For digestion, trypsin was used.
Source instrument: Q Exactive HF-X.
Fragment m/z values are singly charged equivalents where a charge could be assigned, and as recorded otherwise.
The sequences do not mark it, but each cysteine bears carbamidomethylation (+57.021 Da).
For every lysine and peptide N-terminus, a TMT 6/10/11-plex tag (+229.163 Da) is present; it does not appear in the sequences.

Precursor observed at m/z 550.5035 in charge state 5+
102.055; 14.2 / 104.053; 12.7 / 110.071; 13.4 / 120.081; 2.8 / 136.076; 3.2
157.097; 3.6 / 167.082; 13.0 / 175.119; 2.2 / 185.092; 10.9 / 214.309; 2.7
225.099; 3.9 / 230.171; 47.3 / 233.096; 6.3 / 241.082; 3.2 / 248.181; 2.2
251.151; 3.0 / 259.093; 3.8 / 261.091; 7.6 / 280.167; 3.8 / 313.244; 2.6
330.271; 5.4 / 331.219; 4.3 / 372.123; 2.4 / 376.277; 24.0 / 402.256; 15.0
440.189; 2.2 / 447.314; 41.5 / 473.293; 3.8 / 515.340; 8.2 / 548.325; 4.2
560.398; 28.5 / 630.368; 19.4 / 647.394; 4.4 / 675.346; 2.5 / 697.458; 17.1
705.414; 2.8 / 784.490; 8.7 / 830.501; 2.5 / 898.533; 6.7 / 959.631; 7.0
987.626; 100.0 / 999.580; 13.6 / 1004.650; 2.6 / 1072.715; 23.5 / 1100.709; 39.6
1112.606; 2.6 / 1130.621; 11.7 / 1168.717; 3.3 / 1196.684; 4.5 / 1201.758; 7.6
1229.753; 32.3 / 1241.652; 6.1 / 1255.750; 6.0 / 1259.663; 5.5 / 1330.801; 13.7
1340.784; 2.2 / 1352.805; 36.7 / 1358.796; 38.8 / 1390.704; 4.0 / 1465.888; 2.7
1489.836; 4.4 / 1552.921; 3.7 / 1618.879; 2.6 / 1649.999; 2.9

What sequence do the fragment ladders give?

Precursor record: m/z 550.5035 | charge 5+ | neutral mass 2747.481 Da.

y series, reading in from the C-terminus, initial value water plus a proton (19.018):
y1 376.277: +357.259 = K(+229.16)
y2 447.314: +71.037 = A
y3 560.398: +113.084 = L/I
y4 697.458: +137.060 = H
y5 784.490: +87.032 = S
y6 898.533: +114.043 = N
y7 999.580: +101.047 = T
y8 1130.621: +131.041 = M
y9 1259.663: +129.042 = E
y10 1390.704: +131.041 = M
Last y -> MH+ (whole peptide): 1357.78 = a gap, left open

b ladder as read from the N-terminus, with a proton (1.007) as the base:
b1 331.219: +330.212 = T with the terminal +229.16
b2 402.256: +71.037 = A
b3 515.340: +113.084 = L/I
b4 630.368: +115.028 = D
b5 987.626: +357.258 = K(+229.16)
b6 1100.709: +113.083 = L/I
b7 1229.753: +129.044 = E
b8 1358.796: +129.043 = E
b9 1489.836: +131.040 = M
b10 1618.879: +129.043 = E

The peptide in the match is TALDKIEEMEMTNSHLAK, at 2747.481 Da by calculation. The ladders do not distinguish L from I.

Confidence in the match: 99%
Fragment assignments:
987.626 b5
230.171 cleaved tag
447.314 y2
1100.709 b6
1358.796 b8
1229.753 b7
560.398 y3
376.277 y1
1072.715 a6
630.368 b4
697.458 y4
402.256 b2
102.055 immonium E
1330.801 a8
999.580 y7
110.071 immonium H
104.053 immonium M
1130.621 y8
784.490 y5
515.340 b3
261.091 EM internal
1201.758 a7
959.631 a5
898.533 y6
233.096 MT internal
1241.652 y9-H2O
1259.663 y9
1489.836 b9
331.219 b1
1390.704 y10
225.099 SH internal
259.093 EE internal
473.293 DK internal
241.082 EE-H2O internal
251.151 HL internal
1618.879 b10
1112.606 y8-H2O
440.189 TNSH internal
1340.784 b8-H2O